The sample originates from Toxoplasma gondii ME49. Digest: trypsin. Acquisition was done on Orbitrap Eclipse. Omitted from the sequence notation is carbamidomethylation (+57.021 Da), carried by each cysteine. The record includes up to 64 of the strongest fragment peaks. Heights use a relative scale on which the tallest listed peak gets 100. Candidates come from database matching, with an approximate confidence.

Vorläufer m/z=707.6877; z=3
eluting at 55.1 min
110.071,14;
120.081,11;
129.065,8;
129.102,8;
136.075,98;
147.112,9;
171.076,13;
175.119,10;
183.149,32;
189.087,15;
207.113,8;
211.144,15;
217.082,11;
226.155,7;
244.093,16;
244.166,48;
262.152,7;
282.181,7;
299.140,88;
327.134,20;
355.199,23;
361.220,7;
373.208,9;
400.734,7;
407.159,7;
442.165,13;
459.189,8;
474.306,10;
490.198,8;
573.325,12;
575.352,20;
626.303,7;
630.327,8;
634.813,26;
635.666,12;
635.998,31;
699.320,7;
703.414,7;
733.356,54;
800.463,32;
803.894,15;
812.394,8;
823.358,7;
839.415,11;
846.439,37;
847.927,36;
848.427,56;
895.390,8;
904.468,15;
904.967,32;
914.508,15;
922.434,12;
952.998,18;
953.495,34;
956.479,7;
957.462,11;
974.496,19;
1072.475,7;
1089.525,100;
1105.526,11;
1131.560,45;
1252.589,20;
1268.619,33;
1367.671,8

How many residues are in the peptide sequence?
19 residues long.

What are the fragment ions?
y15^2 isotope 848.427, y10 1131.560, y15^2 847.927, y17^2 isotope 953.495, y11 1268.619, y7 800.463, y16^2 isotope 904.967, y11^2 634.813, y5 575.352, y17^2 952.998, y14-NH3^2 803.894, y8 914.508, y16^2 904.468, a2 189.087, immonium H 110.071, y17^3 635.666, b2 217.082, y15-NH3^2 839.415, y4 474.306, y1 175.119, y6 703.414, y3 361.220, PLA internal 282.181, y7^2 400.734, y2 262.152

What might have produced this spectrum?
TDPLAQQVHGCNPQTLVSR
Probability correct: 0.99